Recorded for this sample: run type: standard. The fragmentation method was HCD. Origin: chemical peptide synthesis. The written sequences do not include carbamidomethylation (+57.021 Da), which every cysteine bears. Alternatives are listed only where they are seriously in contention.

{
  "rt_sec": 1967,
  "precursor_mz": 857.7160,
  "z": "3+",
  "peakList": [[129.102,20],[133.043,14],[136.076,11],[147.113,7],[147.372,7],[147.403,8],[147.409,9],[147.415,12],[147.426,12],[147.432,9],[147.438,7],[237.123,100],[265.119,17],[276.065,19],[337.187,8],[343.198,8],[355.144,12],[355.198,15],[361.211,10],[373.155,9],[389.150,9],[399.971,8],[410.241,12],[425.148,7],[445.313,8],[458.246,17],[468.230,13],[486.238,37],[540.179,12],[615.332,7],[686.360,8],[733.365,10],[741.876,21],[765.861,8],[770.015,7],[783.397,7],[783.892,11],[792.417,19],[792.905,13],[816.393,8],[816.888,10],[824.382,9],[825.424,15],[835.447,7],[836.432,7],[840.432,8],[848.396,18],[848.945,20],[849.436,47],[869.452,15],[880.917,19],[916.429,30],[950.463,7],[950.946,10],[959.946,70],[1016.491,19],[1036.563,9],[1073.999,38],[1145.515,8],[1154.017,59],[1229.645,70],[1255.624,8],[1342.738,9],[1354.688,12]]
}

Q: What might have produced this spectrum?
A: TYCDLSAETSDYEHQYYAKVK (very high)

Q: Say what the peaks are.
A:
a2 237.123
y16^2 959.946
y19^2 1154.017
y18^2 1073.999
y15^2 916.429
y1-18 129.102
y14^2 880.917
y17^2 1016.491
CD internal 276.065
b2 265.119
imm. C(cam) 133.043
b4 540.179
imm. Y 136.076
y16-18^2 950.946
y13^2 isotope 816.888
y8 1036.563
CDL internal 389.150
y19-17^2 1145.515
y13^2 816.393
y4 445.313
y12^2 765.861
b3 425.148
y1 147.113

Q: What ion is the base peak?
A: m/z 237.123 is a2: the first 2 residues (TY), charge 1+, minus CO.

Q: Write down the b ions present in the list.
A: b2, b3 and b4.